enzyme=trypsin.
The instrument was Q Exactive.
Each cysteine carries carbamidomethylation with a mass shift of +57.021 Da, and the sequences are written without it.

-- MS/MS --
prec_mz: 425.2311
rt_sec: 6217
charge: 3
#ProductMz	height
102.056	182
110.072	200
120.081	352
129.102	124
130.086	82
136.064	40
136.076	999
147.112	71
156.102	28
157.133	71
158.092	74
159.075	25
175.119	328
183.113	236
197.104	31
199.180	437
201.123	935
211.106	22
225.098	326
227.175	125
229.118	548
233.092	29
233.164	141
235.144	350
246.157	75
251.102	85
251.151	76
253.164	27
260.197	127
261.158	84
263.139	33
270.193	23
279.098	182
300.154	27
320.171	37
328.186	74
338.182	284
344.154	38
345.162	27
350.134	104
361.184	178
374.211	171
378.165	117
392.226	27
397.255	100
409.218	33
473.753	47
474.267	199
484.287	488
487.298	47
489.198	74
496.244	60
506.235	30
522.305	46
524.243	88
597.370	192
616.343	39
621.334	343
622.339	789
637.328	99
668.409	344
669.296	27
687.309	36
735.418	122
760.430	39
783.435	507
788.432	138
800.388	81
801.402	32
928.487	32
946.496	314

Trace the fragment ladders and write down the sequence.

Precursor: m/z 425.2311; charge: 3+; neutral mass: 1272.671 Da.

y series, C-terminal residue first, counted from water plus a proton (19.018):
y1 147.112: +128.094 = K
y2 260.197: +113.085 = L/I
y3 397.255: +137.058 = H
y4 484.287: +87.032 = S
y5 597.370: +113.083 = L/I
y6 668.409: +71.039 = A
y7 783.435: +115.026 = D
y8 946.496: +163.061 = Y
Subtracting the last y ion from MH+: 327.18 = an unresolved gap

Starting from a proton (1.007), the b series reads from the N-terminus:
b2 229.118: +228.111 = possibly D + L/I, or E + V, or M + P
b3 328.186: +99.068 = V

Reading, N- to C-terminus: [228.111]VYDALSHLK (unresolved stretches are given as masses). L is written for L/I.

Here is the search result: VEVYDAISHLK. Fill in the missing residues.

228.111 Da is VE, whose residues add up to 228.111.
Calculated mass 1272.671 Da; observed 1272.671 Da.

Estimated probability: 99%
Matched peaks: 102.056 (imm. E) | 110.072 (imm. H) | 129.102 (y1-18) | 130.086 (y1-17) | 136.076 (imm. Y) | 147.112 (y1) | 197.104 (int(SH-28)) | 201.123 (a2) | 211.106 (b2-18) | 225.098 (int(SH)) | 229.118 (b2) | 235.144 (int(VY-28)) | 251.102 (int(YD-28)) | 251.151 (int(HL)) | 260.197 (y2) | 263.139 (int(VY)) | 279.098 (int(YD)) | 300.154 (int(DAI)) | 320.171 (int(ISH-18)) | 328.186 (b3) | 338.182 (int(ISH)) | 350.134 (int(YDA)) | 378.165 (int(VYD)) | 397.255 (y3) | 409.218 (int(AISH)) | 473.753 (y8^2) | 484.287 (y4) | 597.370 (y5) | 668.409 (y6) | 783.435 (y7) | 928.487 (y8-18) | 946.496 (y8)